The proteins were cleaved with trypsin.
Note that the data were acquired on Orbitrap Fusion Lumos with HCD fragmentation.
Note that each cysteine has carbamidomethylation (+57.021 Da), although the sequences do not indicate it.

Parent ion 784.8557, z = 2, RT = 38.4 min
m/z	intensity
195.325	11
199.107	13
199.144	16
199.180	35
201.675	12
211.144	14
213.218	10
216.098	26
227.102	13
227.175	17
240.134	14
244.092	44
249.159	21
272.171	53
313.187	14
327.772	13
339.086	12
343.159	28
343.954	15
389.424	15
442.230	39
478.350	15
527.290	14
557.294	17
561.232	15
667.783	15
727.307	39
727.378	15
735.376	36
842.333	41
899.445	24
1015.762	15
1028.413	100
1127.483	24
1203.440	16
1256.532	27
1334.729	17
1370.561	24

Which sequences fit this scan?
VVNEVWDSCFADK
Reliability: confident

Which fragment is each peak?
* 199.14 = b2
* 313.19 = b3
* 343.16 = VNE internal
* 442.23 = b4
* 727.31 = y6
* 727.38 = b6
* 842.33 = y7
* 1028.41 = y8
* 1127.48 = y9
* 1256.53 = y10
* 1370.56 = y11

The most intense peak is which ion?
The identity of the m/z 1028.413 peak is y8: the last 8 residues (WDSCFADK), charge 1+.

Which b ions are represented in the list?
b2, b3, b4 and b6.